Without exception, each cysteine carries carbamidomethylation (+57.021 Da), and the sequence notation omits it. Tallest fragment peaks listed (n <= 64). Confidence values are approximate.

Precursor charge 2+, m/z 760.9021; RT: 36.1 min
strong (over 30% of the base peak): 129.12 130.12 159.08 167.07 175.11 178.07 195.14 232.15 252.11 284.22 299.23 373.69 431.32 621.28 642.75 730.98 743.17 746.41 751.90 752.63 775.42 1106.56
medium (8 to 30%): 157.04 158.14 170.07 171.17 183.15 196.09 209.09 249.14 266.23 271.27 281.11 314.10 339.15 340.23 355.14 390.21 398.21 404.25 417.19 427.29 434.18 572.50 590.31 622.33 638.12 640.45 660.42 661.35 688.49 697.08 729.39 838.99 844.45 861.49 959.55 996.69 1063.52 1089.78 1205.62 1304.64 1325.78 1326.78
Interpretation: KAVVFDDRWASAR
Conf.: very high
Formula: C68H105N21O19
Calculated monoisotopic mass: 1519.7896 Da
Error: +0.1 ppm
Bond coverage: 9 of 12
Protein match: Fatty acid synthase (MSMEI_4637, I7GCU8)
Residues: 2052-2064
Taxon: Mycolicibacterium smegmatis
Observed mass: 1519.790 Da
Interpreted peaks:
- 175.11: y1
- 404.25: y4
- 590.31: y5
- 746.41: y6
- 373.69: y6²⁺
- 861.49: y7
- 431.32: y7²⁺
- 661.35: y11²⁺
- 697.08: y12²⁺
- 299.23: b3
- 398.21: b4
- 660.42: b6
- 775.42: b7
- 157.04: y1-H2O
- 158.14: y1-NH3
- 729.39: y6-NH3
- 844.45: y7-NH3
- 1205.62: y10-NH3
- 1304.64: y11-NH3
- 183.15: b2-NH3
- 281.11: b3-H2O
- 271.27: a3
- 751.90: precursor-H2O²⁺
- 159.08: immonium W

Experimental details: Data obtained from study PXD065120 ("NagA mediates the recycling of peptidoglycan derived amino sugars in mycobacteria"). The analysed material came from Mycolicibacterium smegmatis. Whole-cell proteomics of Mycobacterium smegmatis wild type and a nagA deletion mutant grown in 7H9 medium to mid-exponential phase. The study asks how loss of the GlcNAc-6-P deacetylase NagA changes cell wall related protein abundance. Conditions of this sample: material: whole cells; medium: Middlebrook 7H9; time: mid-exponential phase (OD600 0.8); genotype: nagA deletion mutant. Peptides were generated by digestion with trypsin. What were the spectra measured on? Orbitrap Fusion. Fragment masses are of low resolution, good to about 0.5 m/z.